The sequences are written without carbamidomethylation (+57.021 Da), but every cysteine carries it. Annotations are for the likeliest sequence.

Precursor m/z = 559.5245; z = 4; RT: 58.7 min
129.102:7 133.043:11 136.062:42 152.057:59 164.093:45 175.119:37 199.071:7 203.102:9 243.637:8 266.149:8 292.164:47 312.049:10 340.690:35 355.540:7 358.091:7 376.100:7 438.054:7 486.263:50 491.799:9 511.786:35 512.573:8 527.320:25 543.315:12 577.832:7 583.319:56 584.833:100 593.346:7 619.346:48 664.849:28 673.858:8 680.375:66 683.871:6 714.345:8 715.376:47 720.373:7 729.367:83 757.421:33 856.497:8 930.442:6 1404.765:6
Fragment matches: {"y1 +R": 175.119, "y4 +PVD": 486.263, "y4^2+": 243.637, "y5 +P": 583.319, "y5^2+": 292.164, "y6 +P": 680.375, "y6^2+": 340.690, "b9-98^2+": 491.799, "b10-98^2+": 527.320, "b11-98^2+": 584.833, "b12-98^2+": 664.849, "b13-98^2+": 729.367, "Imm-C(cam)": 133.043}
Peptide: T[Phospho]PPRRPVPVADCEPPPVDR
P(correct): 0.90
Monoisotopic mass: 2234.0667 Da | Error: +1.0 ppm | Bond coverage: 4 of 18 | Species: Homo sapiens | Stretches of unproven order: T1-E13, P16-D18

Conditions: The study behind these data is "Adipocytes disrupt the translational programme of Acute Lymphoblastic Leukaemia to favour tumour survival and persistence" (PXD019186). The sample was prepared from Homo sapiens. Sample details: strain: Nalm-6; material: leukaemia cells isolated from co-culture; health: acute lymphoblastic leukaemia; medium: RPMI 1640 with 10% FBS; extract: phosphopeptides (TiO2 enrichment). The protein sample was treated with trypsin for digestion. Instrument: Q Exactive, HCD.